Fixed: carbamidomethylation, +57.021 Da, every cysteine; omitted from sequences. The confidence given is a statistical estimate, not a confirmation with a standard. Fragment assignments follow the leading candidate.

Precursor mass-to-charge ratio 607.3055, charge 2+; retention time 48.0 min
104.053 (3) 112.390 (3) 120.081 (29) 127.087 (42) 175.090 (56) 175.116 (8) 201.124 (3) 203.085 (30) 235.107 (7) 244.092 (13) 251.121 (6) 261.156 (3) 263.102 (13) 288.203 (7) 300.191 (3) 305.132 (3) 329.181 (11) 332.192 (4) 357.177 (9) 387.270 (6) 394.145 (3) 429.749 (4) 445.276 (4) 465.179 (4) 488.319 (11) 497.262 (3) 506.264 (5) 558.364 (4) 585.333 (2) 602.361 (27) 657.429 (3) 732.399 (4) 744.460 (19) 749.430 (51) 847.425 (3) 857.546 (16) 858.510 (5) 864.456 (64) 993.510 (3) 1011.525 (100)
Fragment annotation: y1 (175.116) | y2 (288.203) | y3 (387.270) | y4 (488.319) | y5 (602.361) | y6 (749.430) | y7 (864.456) | y8 (1011.525) | y8(2+) (506.264) | b2 (203.085) | b4 (465.179) | y5-NH3 (585.333) | y6-NH3 (732.399) | y7-NH3 (847.425) | y8-H2O (993.510) | y8-H2O(2+) (497.262) | a2 (175.090) | internal TV (201.124) | internal FD-CO (235.107) | internal FD (263.102) | internal MFD (394.145) | imm. M (104.053) | imm. F (120.081)
Candidates:
1) AMFDFNTVLR (prob. 99%)
Elemental formula: C55H84N14O15S
Monoisotopic mass: 1212.5961 Da
Precursor mass error: +0.3 ppm
Bond coverage: 8 of 9
Observed mass: 1212.596 Da
Order not shown by the fragments: A1-M2

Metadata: Sample details: run type: standard; material: synthetic tryptic peptide pool. How were the spectra acquired? On Orbitrap Fusion ETD, using HCD. The sample consists of synthetic peptides.